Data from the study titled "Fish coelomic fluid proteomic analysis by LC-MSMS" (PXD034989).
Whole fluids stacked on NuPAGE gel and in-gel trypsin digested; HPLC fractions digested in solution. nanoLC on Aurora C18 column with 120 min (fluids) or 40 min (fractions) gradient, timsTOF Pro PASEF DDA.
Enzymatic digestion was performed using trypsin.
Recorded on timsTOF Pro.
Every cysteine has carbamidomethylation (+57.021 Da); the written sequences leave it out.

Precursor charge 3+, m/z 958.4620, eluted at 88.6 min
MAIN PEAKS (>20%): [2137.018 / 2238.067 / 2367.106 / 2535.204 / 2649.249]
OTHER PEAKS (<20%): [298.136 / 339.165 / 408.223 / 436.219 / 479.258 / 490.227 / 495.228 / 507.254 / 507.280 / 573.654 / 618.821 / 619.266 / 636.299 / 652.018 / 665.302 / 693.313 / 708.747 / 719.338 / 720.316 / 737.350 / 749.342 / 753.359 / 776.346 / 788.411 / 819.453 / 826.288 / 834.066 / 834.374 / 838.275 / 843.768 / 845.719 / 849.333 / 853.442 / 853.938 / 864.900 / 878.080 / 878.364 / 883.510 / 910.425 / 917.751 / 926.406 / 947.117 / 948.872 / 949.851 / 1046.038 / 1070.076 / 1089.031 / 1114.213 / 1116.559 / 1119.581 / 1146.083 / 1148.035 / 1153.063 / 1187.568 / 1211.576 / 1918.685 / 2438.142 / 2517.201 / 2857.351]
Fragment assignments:
mz,ion
819.45,y7+
788.41,y13++
2137.02,y18+
2238.07,y19+
2367.11,y20+
2438.14,y21+
2535.20,y22+
2649.25,y23+
339.17,b3+
436.22,b4+
507.25,b5+
636.30,b6+
737.35,b7+
1116.56,y9-H2O+
2517.20,y22-H2O+
490.23,b5-NH3+
619.27,b6-NH3+
719.34,b7-H2O+
720.32,b7-NH3+
776.35,b8-H2O+
926.41,b17-NH3++
408.22,a4+
479.26,a5+
298.14,int(PAE)
Ranking:
#1 (pyro)-QLNPAETGEM(ox)VEGDRLEWLYGPLEK [0.90]
Modifications: cyclisation to pyroglutamate on the N-terminus and oxidation on M10
Molecular formula: C127H193N31O43S
Calculated monoisotopic mass: 2872.3589 Da
Share of listed intensity explained: 77%
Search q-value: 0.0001
Order not fixed by the main ion series: Q1-L2, G8-E12, G13-W18, L19-K25